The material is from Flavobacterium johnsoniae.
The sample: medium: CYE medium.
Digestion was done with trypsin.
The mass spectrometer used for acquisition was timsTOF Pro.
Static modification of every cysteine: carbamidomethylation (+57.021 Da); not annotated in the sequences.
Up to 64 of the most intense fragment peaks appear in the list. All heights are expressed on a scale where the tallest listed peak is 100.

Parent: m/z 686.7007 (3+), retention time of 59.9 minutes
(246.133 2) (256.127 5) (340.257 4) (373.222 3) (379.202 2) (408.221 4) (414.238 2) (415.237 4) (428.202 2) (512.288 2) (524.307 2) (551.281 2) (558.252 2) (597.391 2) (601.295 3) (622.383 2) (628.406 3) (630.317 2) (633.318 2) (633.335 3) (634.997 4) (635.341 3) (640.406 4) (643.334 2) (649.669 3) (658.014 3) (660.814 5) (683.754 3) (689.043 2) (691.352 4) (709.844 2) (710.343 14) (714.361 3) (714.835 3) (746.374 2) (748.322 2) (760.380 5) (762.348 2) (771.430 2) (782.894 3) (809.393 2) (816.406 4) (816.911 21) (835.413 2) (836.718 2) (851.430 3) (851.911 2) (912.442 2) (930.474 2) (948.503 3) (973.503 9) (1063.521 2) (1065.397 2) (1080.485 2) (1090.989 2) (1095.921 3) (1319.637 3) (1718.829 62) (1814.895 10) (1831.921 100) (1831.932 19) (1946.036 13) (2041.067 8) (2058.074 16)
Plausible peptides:
1. LLISNVVEQDGKEPQFNK, probability 90%
Formula: C91H148N24O30; Calculated monoisotopic mass: 2057.0793 Da; Mass error: +0.5 ppm; Explained intensity: 53%; Neutral mass: 2057.080 Da; Order taken from the database: N5-V6, E8-E13, P14-Q15, F16-K18
Peak identities: {"b3": 340.257, "y3": 408.221, "ISNV internal": 414.238, "b5-NH3": 524.307, "b6-H2O": 622.383, "y5": 633.335, "b6": 640.406, "y12 2+": 709.844, "y14 2+": 816.406, "y8-NH3": 930.474, "y11": 1319.637, "y15": 1718.829, "y16-NH3": 1814.895, "y16": 1831.921, "parent": 2058.074}